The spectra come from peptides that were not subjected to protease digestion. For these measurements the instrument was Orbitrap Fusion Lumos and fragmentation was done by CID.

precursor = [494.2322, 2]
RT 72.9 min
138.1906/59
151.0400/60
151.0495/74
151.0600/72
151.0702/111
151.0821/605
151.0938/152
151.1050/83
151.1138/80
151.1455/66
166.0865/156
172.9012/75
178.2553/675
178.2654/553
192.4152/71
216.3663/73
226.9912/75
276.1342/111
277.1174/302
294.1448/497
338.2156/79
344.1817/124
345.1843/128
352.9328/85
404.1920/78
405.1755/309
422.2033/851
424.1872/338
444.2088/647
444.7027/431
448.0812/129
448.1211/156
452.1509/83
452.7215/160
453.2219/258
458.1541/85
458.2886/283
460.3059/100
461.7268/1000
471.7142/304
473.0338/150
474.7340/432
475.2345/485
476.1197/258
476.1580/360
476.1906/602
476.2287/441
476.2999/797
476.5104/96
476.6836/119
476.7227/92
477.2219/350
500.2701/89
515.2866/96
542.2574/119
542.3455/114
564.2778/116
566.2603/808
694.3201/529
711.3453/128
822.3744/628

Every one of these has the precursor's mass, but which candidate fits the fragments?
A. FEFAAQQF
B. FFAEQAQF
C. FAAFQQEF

Select A (FEFAAQQF).

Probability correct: 99%
Fragment annotation:
* 166.09 = y1
* 276.13 = y2-H2O
* 277.12 = b2
* 294.14 = y2
* 404.19 = y3-H2O
* 405.18 = y3-NH3
* 422.20 = y3
* 424.19 = b3
* 564.28 = y5
* 566.26 = b5
* 694.32 = b6
* 711.35 = y6
* 822.37 = b7